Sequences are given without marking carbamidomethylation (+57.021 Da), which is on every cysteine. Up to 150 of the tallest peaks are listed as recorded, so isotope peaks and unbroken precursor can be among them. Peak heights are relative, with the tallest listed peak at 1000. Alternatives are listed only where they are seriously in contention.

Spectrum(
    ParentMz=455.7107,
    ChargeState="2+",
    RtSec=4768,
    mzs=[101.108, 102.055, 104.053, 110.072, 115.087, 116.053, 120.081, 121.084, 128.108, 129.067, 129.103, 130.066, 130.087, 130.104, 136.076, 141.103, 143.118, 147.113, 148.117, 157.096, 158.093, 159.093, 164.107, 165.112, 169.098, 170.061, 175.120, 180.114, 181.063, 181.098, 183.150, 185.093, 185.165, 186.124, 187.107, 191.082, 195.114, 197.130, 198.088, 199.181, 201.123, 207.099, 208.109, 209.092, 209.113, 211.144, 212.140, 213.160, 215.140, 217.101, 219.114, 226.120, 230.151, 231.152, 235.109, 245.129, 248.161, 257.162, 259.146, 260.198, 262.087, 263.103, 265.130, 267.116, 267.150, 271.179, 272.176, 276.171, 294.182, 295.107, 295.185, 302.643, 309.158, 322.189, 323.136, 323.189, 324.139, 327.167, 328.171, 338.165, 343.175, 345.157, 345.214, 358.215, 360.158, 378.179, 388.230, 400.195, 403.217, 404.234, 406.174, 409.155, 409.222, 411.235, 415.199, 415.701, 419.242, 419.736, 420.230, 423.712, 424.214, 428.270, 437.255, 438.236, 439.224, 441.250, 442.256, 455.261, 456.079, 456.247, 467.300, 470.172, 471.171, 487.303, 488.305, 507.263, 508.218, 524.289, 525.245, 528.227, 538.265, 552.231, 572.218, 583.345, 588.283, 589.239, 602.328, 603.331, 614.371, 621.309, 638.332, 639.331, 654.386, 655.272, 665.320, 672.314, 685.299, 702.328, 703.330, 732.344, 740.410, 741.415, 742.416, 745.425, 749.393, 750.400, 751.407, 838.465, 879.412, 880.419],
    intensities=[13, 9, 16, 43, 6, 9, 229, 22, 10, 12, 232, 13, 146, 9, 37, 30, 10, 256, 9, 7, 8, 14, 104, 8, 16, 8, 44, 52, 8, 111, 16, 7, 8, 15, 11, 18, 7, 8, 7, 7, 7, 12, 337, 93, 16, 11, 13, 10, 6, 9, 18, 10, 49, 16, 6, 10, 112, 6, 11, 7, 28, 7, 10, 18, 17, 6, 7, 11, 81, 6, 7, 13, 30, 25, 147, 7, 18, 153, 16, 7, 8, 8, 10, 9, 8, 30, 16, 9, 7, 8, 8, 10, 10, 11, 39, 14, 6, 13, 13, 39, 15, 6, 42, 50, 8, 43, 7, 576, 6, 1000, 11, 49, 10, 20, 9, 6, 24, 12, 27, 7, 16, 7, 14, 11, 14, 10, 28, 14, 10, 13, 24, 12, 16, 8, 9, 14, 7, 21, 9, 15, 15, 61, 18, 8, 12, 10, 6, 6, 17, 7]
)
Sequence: [Gln->pyro-Glu]-QPNM[Oxidation]FFK
Chance of being right: 99%
Modifications: cyclisation to pyroglutamate on the N-terminus and oxidation on M4
Calculated mass: 909.4055 Da
Error: +1.5 ppm
Share of listed intensity explained: 30%
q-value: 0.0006
Stretches of unproven order: none
Ion assignments:
147.113: y1
294.182: y2
441.250: y3
588.283: y4
702.328: y5
400.195: y6++
209.092: b2
323.136: b3
470.172: b4
129.103: y1-H2O
130.087: y1-NH3
276.171: y2-H2O
524.289: y4-CH4SO
638.332: y5-CH4SO
685.299: y5-NH3
191.082: b2-H2O
406.174: b4-CH4SO
181.098: a2
423.712: prec-CH4SO++
409.155: int. NM[Oxidation]F
101.108: K immonium
104.053: M immonium
120.081: F immonium
121.084: F immonium isotope
130.104: y1-H2O isotope
148.117: y1 isotope
295.185: y2 isotope
324.139: b3 isotope
424.214: prec-CH4SO++ isotope
442.256: y3 isotope
471.171: b4 isotope
639.331: y5-CH4SO isotope
703.330: y5 isotope
Likely also present: AGKPIFFDVNVR, 3+, precursor 454.92. Ions: b2 129.067, y1 175.120, b3 257.162, y3 388.230, b5 467.300, y4 487.303, y5 602.328, b6 614.371, y6 749.393

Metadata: In terms of species, the sample is from Bombyx mori. Recorded for this sample: material: whole animal; time: pupa, day 3 post-pupation; stage: pupa. The proteins were cleaved with trypsin. Spectra from Orbitrap Exploris 480, fragmentation method HCD.